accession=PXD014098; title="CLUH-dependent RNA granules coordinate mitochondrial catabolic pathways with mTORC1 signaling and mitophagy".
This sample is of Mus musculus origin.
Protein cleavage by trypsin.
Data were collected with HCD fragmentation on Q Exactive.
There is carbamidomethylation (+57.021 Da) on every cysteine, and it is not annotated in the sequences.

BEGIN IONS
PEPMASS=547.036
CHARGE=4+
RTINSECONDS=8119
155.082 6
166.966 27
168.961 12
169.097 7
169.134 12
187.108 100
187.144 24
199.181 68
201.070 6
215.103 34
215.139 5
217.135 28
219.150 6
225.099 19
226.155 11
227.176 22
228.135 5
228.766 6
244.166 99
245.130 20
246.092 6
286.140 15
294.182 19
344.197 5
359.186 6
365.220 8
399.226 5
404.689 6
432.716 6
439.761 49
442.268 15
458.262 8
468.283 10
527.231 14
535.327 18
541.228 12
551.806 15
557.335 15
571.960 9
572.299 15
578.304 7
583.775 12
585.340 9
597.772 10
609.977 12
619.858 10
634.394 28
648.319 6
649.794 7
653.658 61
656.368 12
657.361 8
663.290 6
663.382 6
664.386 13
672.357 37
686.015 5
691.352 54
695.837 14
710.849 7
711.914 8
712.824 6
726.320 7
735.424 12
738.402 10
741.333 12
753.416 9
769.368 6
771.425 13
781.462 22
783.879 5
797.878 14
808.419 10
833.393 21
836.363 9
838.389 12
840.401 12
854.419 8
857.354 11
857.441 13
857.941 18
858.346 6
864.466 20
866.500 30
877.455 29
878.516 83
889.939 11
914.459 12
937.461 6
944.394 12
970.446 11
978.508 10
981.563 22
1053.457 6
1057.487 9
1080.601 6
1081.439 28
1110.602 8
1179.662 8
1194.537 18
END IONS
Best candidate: ILMNPQRDDSHPFVGLAFK
Confidence: high
Explained intensity: 33%; Bond coverage: 12 of 18; Protein match: Elongation factor G, mitochondrial (Gfm1, Q8K0D5); Residues: 341-359; Species: Mus musculus; Order taken from the database: P5-D9, S10-H11, F18-K19
Identified fragments: {"a2": 199.181, "b2": 227.176, "y2": 294.182, "internal PFV": 344.197, "y3": 365.220, "y8++": 439.761, "y5": 535.327, "y10++": 551.806, "y15+++": 571.960, "y15+++ 13C": 572.299, "internal PFVGLA": 585.340, "y16+++": 609.977, "y6": 634.394, "y17+++": 653.658, "y18+++": 691.352, "y7": 781.462, "b15++": 854.419, "y15++": 857.441, "y15++ 13C": 857.941, "y8": 878.516, "y16++": 914.459}
Another precursor seems to contribute: DVAIKEPLVDVVDPK/3 at m/z 546.31, with b2 215.103, y2 244.166, b3 286.140, b4 399.226, y4 458.262, y5 557.335, y6 672.357, b7 753.416, y7 771.425, b8 866.500, y9 981.563, b10 1080.601, y10 1110.602, b11 1179.662